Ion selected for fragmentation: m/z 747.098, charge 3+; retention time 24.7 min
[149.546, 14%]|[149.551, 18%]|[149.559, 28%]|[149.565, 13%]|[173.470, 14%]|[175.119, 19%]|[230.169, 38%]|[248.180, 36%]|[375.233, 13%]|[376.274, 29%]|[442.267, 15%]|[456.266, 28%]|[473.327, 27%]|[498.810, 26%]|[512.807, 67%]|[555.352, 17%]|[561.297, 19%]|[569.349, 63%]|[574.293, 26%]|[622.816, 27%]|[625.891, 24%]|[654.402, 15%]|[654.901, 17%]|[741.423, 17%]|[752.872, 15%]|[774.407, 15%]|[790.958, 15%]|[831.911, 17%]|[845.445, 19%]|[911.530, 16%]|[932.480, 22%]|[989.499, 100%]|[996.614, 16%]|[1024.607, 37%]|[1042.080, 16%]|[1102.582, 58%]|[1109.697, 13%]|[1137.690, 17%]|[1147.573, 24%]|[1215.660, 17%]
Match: [+229.1629]-GRPGGGSLLILGSANVGESLR, good
Modified residues: a TMT 6/10/11-plex tag on the N-terminus; Chemical formula: C93[13C]4H168N29[15N]O30; Monoisotopic mass: 2238.2647 Da; Protein's organism: Chaetomium thermophilum; Residues whose order the peaks leave open: G1-L8, N15-V16, G17-E18, S19-L20
Assigned peaks: 175.119 [y1], 230.169 [cleaved tag], 375.233 [y3], 456.266 [b8^2], 512.807 [b9^2], 561.297 [y5], 569.349 [b10^2], 625.891 [b11^2], 654.402 [b12^2], 654.901 [b12^2 M+1], 741.423 [parent-17^3], 774.407 [y7], 845.445 [y8], 911.530 [b8], 932.480 [y9], 989.499 [y10], 996.614 [a9], 1024.607 [b9], 1102.582 [y11], 1109.697 [a10], 1137.690 [b10], 1215.660 [y12]

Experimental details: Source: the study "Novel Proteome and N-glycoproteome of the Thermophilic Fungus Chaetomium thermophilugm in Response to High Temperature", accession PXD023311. The sample was taken from Thermochaetoides thermophila. Sample conditions: strain: CGMCC 3.17990; material: mycelium; medium: CCM medium; time: 3 days growth; temperature: 30, 50 and 55 °C mixed in one TMT set; fraction: 12. Digestion: trypsin. Recorded with HCD fragmentation (instrument: Q Exactive Plus).